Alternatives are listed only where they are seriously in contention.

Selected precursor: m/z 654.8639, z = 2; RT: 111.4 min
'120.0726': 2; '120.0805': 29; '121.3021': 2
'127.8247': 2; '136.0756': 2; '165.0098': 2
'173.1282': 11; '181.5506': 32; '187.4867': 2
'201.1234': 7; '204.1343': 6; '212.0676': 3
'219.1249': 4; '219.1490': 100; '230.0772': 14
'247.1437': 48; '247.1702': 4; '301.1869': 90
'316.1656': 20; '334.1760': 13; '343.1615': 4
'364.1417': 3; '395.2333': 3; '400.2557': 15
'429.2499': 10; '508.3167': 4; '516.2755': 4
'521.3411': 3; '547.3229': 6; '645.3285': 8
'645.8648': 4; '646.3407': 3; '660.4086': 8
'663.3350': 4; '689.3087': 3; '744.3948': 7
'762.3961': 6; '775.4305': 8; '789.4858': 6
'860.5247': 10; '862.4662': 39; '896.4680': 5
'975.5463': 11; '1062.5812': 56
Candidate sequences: unknown
Observed mass: 1307.713 Da

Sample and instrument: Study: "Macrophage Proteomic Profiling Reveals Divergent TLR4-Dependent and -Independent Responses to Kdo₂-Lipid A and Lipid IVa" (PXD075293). The biological source of the sample is Mus musculus. Proteolysis was carried out with trypsin. MS instrument: LTQ Orbitrap Elite | fragmentation: HCD.